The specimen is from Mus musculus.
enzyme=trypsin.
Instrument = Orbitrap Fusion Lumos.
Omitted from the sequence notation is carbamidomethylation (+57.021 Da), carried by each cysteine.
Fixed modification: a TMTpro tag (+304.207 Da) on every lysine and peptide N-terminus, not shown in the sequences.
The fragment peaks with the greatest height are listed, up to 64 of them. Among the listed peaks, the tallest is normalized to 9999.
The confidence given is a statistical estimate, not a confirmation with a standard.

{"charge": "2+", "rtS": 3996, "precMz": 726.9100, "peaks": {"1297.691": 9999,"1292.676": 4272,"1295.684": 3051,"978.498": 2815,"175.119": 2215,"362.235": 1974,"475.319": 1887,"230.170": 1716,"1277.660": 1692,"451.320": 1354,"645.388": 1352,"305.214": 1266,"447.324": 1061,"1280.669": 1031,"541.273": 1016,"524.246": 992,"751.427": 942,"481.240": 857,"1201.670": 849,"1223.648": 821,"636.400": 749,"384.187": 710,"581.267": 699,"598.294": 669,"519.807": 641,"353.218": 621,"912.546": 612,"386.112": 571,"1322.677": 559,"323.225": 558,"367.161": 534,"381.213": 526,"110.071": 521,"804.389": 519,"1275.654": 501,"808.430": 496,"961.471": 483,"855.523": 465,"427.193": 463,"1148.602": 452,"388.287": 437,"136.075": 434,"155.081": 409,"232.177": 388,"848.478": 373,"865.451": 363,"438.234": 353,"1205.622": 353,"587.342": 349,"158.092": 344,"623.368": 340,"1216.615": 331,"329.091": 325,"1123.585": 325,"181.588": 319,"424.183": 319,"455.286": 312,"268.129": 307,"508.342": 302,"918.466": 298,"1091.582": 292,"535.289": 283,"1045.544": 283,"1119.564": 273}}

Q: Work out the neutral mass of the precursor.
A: Subtract 1.00728 from the m/z and multiply the result by 2: 1451.805 Da.

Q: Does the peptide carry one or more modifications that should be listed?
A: Yes, as follows: oxidation on P3.

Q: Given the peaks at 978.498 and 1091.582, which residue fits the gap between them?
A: For a gap of 113.084, the match is leucine or isoleucine (L/I), with residue mass 113.084.

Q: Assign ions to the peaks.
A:
| m/z | ion |
|---|---|
| 175.119 | y1 +R |
| 541.273 | y5 |
| 598.294 | y6 +G |
| 808.430 | y8 +PL |
| 865.451 | y9 +G |
| 978.498 | y10 +P[+15.9949] |
| 1091.582 | y11 +L |
| 362.235 | b1 +G |
| 475.319 | b2 +L |
| 645.388 | b4 +P[+15.9949]G |
| 855.523 | b6 +PL |
| 912.546 | b7 +G |
| 158.092 | y1-NH3 |
| 427.193 | y4-NH3 |
| 524.246 | y5-NH3 |
| 581.267 | y6-NH3 |
| 961.471 | y10-NH3 |
| 481.240 | y10-NH3^2 |
| 447.324 | a2 |
| 268.129 | internal P[+15.9949]GP |
| 367.161 | internal PPGD |
| 381.213 | internal LP[+15.9949]GP |
| 438.234 | internal P[+15.9949]GPLG |
| 535.289 | internal P[+15.9949]GPLGP |
| 305.214 | whole tag |

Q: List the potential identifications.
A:
- GLP[+15.9949]GPLGPPGDR 90%